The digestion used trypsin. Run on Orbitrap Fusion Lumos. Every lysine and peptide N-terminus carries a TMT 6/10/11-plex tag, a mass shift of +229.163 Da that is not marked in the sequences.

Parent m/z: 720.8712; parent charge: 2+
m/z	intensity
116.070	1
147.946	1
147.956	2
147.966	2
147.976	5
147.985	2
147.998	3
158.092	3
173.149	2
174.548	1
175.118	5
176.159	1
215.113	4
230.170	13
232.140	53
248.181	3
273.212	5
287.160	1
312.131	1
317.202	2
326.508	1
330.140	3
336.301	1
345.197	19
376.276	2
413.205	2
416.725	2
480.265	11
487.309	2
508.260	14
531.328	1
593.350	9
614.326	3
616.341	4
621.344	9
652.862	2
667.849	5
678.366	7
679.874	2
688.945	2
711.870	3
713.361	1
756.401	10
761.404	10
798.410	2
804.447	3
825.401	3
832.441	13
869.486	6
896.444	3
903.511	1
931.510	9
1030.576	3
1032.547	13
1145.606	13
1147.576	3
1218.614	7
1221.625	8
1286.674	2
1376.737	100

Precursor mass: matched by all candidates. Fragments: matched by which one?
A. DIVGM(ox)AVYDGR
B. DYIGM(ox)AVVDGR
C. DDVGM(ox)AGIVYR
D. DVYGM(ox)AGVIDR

B, sequence DYIGM(ox)AVVDGR. Matching b and y ions: 6 for A, 9 for B, 2 for C and 2 for D.

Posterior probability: 0.99
Ions assigned: 158.092 -> y1-NH3, 175.118 -> y1, 215.113 -> y2-NH3, 230.170 -> tag ion, 232.140 -> y2, 317.202 -> a1, 330.140 -> y3-NH3, 345.197 -> b1, 480.265 -> a2, 508.260 -> b2, 593.350 -> a3, 616.341 -> y6, 621.344 -> b3, 678.366 -> b4, 711.870 -> parent-H2O^2+, 756.401 -> y8-CH4SO, 761.404 -> b5-CH4SO, 825.401 -> b5, 832.441 -> b6-CH4SO, 869.486 -> y9-CH4SO, 896.444 -> b6, 931.510 -> b7-CH4SO, 1030.576 -> b8-CH4SO, 1032.547 -> y10-CH4SO, 1145.606 -> b9-CH4SO